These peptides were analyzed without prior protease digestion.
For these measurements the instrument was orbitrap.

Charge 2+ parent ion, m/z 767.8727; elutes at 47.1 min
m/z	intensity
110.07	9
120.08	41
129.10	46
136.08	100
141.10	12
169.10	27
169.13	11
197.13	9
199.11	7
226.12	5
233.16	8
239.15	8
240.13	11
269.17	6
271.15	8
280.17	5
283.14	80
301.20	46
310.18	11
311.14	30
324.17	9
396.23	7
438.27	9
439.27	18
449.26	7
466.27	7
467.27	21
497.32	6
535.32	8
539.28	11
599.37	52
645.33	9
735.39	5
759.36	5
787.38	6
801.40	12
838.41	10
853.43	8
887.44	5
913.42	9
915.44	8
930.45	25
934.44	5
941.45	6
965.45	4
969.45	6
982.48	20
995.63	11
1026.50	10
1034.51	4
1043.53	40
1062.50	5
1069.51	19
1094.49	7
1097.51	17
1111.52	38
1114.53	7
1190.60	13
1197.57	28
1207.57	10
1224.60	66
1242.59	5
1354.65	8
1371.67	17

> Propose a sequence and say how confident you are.
#1 YFLEERMQQKY - 99%

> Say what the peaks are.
[(136.08, "imm Y"), (283.14, "a2"), (1224.60, "y9"), (120.08, "imm F"), (1111.52, "y8"), (311.14, "b2"), (982.48, "y7"), (1069.51, "a8"), (1371.67, "y10"), (1097.51, "b8"), (310.18, "y2"), (838.41, "b6"), (1354.65, "y10-NH3"), (853.43, "y6"), (1094.49, "y8-NH3"), (396.23, "a3"), (941.45, "a7"), (969.45, "b7"), (759.36, "precursor-NH3^2"), (965.45, "y7-NH3")]